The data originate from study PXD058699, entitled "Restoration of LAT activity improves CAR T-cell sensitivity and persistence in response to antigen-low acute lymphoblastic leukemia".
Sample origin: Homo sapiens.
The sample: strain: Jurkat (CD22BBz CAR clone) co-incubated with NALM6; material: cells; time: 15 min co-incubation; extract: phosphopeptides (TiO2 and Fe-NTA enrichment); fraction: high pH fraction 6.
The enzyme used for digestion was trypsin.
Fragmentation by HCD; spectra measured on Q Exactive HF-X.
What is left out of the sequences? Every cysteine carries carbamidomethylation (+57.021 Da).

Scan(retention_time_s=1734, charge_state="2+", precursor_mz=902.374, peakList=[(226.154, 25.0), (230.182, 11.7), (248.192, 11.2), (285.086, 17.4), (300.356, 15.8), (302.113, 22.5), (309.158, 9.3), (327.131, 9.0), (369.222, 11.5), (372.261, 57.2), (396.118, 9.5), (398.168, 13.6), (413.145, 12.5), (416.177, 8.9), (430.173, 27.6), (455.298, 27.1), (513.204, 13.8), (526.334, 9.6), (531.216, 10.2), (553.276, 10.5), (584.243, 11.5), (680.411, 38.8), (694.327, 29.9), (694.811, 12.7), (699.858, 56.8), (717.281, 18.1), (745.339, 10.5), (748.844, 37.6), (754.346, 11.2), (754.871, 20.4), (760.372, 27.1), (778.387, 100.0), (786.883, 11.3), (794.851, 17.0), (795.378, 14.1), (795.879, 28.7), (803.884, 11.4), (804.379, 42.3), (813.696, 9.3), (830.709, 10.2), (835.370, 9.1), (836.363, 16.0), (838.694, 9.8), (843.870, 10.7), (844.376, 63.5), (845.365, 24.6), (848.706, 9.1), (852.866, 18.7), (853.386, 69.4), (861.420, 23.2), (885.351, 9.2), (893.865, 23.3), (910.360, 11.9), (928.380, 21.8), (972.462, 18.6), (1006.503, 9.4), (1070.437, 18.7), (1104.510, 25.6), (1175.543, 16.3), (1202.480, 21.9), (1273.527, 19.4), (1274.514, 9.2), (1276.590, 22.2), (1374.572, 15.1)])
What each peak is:
778.387 → y7
853.386 → precursor-H3PO4^2
372.261 → y3
680.411 → y7-H3PO4
430.173 → b3
455.298 → y4-H3PO4
760.372 → y7-H2O
1104.510 → y10-H3PO4
226.154 → int. PK
893.865 → precursor-NH3^2
861.420 → y8-H3PO4
302.113 → b2
1276.590 → y12-H3PO4
1202.480 → y10
928.380 → b8-H3PO4
1273.527 → y11
1070.437 → y9-NH3
717.281 → b6
1175.543 → y11-H3PO4
1374.572 → y12
513.204 → b4-H2O
413.145 → b3-NH3
584.243 → b5-H2O
553.276 → y4
531.216 → b4
526.334 → y5-H3PO4
416.177 → int. DQTA
What it could be:
* WDQTADQT(ph)PGAT(ph)PKK | firm
Modifications: phosphorylation on T8 and phosphorylation on T12 | Elemental formula: C71H112N20O31P2 | Theoretical neutral mass: 1802.7278 Da | Matched intensity: 52% | Bonds covered: 8 of 14 | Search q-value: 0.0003 | Source protein: Splicing factor 3B subunit 1 (SF3B1, O75533) | Residues: 200-214